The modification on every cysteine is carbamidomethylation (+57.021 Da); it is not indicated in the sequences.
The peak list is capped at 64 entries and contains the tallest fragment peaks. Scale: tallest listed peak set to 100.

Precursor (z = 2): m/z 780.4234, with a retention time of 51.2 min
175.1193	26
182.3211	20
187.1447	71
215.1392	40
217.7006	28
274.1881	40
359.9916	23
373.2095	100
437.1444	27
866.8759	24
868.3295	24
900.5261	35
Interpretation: TLDSDKANKLAEVR, probability 0.90
Elemental formula: C65H114N20O24
Theoretical neutral mass: 1558.8315 Da
Mass error: +0.5 ppm
Backbone bonds with an ion: 4 of 13
Protein: Uncharacterized protein (LtaPh_2117000, A0A640KFB9)
Location: 501-514
Species: Leishmania tarentolae
Residues whose order the peaks leave open: T1-L2, D3-K6, A7-E12
Interpreted peaks: y1 = 175.1193 | y2 = 274.1881 | y8 = 900.5261 | b2 = 215.1392 | a2 = 187.1447

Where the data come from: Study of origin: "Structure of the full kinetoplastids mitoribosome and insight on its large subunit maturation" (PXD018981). The study covers Leishmania tarentolae and Trypanosoma cruzi cruzi. The protease here was trypsin. The mass spectrometer used was Q Exactive, with HCD as the fragmentation method.